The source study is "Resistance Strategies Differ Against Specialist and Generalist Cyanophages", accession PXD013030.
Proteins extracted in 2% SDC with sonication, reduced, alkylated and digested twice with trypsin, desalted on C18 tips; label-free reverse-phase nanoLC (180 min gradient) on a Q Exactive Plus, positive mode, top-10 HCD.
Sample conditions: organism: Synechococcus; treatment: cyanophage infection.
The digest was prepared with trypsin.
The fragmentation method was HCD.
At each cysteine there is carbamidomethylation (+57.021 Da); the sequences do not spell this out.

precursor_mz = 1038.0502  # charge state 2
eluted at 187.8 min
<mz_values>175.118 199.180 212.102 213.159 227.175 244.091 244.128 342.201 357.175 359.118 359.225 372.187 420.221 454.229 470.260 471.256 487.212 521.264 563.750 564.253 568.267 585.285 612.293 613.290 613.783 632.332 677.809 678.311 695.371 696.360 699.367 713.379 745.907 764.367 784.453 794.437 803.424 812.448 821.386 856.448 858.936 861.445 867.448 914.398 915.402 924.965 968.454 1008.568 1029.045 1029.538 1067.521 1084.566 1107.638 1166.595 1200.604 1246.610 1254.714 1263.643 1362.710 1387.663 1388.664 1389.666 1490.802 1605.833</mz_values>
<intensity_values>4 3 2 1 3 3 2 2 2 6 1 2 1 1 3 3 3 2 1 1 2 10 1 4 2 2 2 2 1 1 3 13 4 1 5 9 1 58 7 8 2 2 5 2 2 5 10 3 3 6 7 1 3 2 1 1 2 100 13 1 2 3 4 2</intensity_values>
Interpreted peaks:
- 175.118: y1 +R
- 420.221: y4 +SAS
- 521.264: y5 +T
- 764.367: y7 +GW
- 821.386: y8 +G
- 968.454: y9 +F
- 1067.521: y10 +V
- 1166.595: y11 +V
- 1263.643: y12 +P
- 1362.710: y13 +V
- 1490.802: y14 +K
- 745.907: y14 2+
- 1605.833: y15 +D
- 803.424: y15 2+
- 867.448: y16 2+ +Q
- 924.965: y17 2+ +D
- 227.175: b2 +LI
- 342.201: b3 +D
- 470.260: b4 +Q
- 585.285: b5 +D
- 713.379: b6 +K
- 812.448: b7 +V
- 1008.568: b9 +PV
- 1107.638: b10 +V
- 1254.714: b11 +F
- 1246.610: y12-NH3
- 858.936: y16-NH3 2+
- 695.371: b6-H2O
- 696.360: b6-NH3
- 794.437: b7-H2O
- 199.180: a2
- 784.453: a7
- 1029.045: precursor-H2O 2+
- 1029.538: precursor-NH3 2+
- 244.091: internal DQ
- 244.128: internal DK
- 357.175: internal IDQ
- 359.118: internal DQD
- 372.187: internal QDK
- 471.256: internal QDKV
- 487.212: internal DQDK
Sequence: LIDQDKVPVVFGGWTSASR 99%
PTMs: none
Chemical formula: C94H147N25O28
Monoisotopic mass: 2074.0847 Da
Explained intensity: 87%
Bonds covered: 14 of 18
Residues the ladder does not order: G13-W14, S16-S18